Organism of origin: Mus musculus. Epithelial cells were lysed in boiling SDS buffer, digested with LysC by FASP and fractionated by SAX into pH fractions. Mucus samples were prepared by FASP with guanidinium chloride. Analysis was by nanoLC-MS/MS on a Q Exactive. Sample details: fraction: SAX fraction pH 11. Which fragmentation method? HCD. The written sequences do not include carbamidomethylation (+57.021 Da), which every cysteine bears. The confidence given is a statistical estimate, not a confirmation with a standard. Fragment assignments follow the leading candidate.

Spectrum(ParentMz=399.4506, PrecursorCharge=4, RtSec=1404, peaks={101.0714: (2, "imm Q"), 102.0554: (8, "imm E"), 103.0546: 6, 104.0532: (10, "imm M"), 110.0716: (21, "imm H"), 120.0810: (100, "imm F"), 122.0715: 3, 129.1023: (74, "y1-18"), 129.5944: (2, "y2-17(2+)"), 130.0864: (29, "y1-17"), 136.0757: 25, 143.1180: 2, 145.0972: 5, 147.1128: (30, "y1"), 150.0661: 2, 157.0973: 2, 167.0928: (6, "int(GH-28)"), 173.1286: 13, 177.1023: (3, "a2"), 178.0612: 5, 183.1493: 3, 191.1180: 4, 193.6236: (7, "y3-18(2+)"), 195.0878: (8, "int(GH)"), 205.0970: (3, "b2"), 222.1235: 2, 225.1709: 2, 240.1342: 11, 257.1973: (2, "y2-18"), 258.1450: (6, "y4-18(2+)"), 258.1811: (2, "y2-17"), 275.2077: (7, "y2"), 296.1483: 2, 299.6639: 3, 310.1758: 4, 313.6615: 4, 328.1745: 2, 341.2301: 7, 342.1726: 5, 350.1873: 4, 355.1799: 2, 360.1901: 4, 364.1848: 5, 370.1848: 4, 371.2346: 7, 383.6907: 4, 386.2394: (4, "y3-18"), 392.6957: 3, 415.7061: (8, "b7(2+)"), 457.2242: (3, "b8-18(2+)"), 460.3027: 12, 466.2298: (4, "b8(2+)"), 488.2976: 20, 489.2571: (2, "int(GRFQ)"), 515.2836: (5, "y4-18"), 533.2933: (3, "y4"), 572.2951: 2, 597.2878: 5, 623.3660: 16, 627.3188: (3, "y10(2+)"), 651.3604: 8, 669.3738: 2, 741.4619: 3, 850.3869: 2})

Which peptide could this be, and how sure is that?
FGHGRFQTMEEKK (confidence 99%)

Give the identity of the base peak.
m/z: 120.0810 | Ion: imm F | Description: the immonium ion of phenylalanine

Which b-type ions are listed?
b2, b7 and b8.